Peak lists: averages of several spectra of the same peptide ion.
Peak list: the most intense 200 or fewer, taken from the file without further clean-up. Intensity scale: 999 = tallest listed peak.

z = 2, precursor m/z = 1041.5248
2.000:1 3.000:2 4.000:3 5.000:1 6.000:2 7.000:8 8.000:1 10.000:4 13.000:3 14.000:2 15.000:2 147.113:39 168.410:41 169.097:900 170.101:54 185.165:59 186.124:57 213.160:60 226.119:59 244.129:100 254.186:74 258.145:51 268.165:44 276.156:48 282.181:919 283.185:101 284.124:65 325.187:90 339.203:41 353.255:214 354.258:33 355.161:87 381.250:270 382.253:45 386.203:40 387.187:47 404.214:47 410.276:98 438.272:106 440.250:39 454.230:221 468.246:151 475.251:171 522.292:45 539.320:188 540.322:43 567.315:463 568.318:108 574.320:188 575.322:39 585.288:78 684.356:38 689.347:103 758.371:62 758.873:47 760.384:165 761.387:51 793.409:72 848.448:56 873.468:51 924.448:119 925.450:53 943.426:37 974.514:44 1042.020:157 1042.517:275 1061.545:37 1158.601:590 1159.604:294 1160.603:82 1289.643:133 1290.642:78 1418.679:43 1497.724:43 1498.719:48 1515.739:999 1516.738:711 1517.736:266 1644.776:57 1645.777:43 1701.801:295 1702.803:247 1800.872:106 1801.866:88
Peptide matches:
1) PAIVGEPEMPSTIADVAQEK 0.99
Mods: none; Calculated mass: 2081.0351 Da; Explained intensity: 86%; From protein: Dihydrofolate synthase/folylpolyglutamate synthase (folC, P08192); Organism: Escherichia coli
Fragment ions: y1 = 147.113; b2 = 169.097; b2 isotope = 170.101; int(IV-CO) = 185.165; int(IV) = 213.160; a3 = 254.186; y2-H2O = 258.145; y2 = 276.156; b3 = 282.181; b3 isotope = 283.185; int(GEP) = 284.124; a4 = 353.255; a4 isotope = 354.258; b4 = 381.250; b4 isotope = 382.253; y3-H2O = 386.203; y3-NH3 = 387.187; y3 = 404.214; a5 = 410.276; b5 = 438.272; y4 = 475.251; a6 = 539.320; a6 isotope = 540.322; b6 = 567.315; b6 isotope = 568.318; y5 = 574.320; y5 isotope = 575.322; int(PSTIAD) = 585.288; y6 = 689.347; y14++ = 758.371; y14++ isotope = 758.873; y7 = 760.384; y7 isotope = 761.387; b8 = 793.409; y8 = 873.468; b9 = 924.448; b9 isotope = 925.450; y9 = 974.514; y10 = 1061.545; y11 = 1158.601; y11 isotope = 1159.604; y11 2nd isotope = 1160.603; y12 = 1289.643; y12 isotope = 1290.642; y13 = 1418.679; y14-H2O = 1497.724; y14-NH3 = 1498.719; y14 = 1515.739; y14 isotope = 1516.738; y14 2nd isotope = 1517.736; y15 = 1644.776; y15 isotope = 1645.777; y16 = 1701.801; y16 isotope = 1702.803; y17 = 1800.872; y17 isotope = 1801.866

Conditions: This sample is of Escherichia coli origin. Precursor fragmentation: HCD.